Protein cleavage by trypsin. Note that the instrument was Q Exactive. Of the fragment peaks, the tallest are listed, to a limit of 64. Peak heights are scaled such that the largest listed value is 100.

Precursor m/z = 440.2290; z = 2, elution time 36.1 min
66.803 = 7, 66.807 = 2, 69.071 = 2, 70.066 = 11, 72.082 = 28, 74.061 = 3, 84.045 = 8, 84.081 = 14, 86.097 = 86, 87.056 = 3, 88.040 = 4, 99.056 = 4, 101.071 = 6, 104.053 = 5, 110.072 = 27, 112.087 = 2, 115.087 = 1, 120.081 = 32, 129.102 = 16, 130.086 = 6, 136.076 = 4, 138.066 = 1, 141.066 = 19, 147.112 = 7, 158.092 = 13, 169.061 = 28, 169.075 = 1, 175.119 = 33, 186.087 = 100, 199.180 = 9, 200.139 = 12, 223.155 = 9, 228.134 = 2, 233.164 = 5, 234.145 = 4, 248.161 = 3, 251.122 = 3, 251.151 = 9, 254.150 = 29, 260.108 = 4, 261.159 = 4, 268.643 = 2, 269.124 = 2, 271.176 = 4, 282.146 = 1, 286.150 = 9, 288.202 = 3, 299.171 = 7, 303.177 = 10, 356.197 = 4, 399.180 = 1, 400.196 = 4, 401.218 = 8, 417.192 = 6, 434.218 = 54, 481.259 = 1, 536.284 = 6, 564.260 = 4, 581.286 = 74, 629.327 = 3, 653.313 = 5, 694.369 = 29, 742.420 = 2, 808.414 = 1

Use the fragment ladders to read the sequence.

A neutral mass of 878.443 Da follows from the precursor at m/z 440.2290 with charge 2+.

Start at 19.018 (water plus a proton) and follow the y series from the C-terminus:
y1 175.119: +156.101 = R
y2 303.177: +128.058 = Q
y3 434.218: +131.041 = M
y4 581.286: +147.068 = F
y5 694.369: +113.083 = L/I
y6 808.414: +114.045 = N
Whole peptide (MH+) minus the last y ion: 71.04 = A

b ions, from the N-terminus, starting at a proton (1.007):
b2 186.087: +185.080 = maybe A + N, or G + Q; order not shown
b3 299.171: +113.084 = L/I

Sequence matched: ANIFMQR (theoretical mass 878.443 Da). The ladders do not distinguish L from I.

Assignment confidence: 99%
Peaks accounted for: b2 186.087 | immonium L/I 86.097 | y4 581.286 | y3 434.218 | y1 175.119 | immonium F 120.081 | y5 694.369 | b2-17 169.061 | a2 158.092 | internal NI-28 200.139 | y2 303.177 | y2-17 286.150 | immonium Q-17 84.045 | b3 299.171 | immonium Q 101.071 | y3-17 417.192 | internal IF-28 233.164 | immonium M 104.053 | internal MQ 260.108 | y4-17 564.260 | a3 271.176 | internal IF 261.159 | immonium N 87.056 | internal NI 228.134 | immonium R-17 112.087 | y6 808.414 | b3-17 282.146